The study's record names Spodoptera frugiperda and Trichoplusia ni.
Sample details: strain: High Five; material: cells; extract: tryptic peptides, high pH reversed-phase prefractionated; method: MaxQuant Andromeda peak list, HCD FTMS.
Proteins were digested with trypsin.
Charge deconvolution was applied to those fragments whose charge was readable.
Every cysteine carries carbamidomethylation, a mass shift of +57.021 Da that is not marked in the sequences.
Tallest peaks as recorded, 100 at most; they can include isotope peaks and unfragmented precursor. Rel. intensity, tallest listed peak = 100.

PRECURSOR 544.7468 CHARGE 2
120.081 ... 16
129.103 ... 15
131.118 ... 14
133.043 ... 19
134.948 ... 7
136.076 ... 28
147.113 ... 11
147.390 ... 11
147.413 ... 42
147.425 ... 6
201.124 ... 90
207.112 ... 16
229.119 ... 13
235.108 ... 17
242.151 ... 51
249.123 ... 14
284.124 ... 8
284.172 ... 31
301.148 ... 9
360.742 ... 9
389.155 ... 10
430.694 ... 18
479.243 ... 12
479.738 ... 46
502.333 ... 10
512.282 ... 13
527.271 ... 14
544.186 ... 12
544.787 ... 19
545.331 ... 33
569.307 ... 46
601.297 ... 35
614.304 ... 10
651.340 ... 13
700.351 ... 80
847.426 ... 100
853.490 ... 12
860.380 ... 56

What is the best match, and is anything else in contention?
DLCMGVEHK
Probability correct: 99%

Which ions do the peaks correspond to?
147.11: y1 | 284.17: y2 | 512.28: y4 | 569.31: y5 | 700.35: y6 | 860.38: y7 | 430.69: y7^2+ | 229.12: b2 | 389.16: b3 | 129.10: y1-H2O | 201.12: a2 | 133.04: immonium C(cam)

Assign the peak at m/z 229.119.
The peak at m/z 229.119 belongs to b2, i.e. the first 2 residues (DL), charge 1+.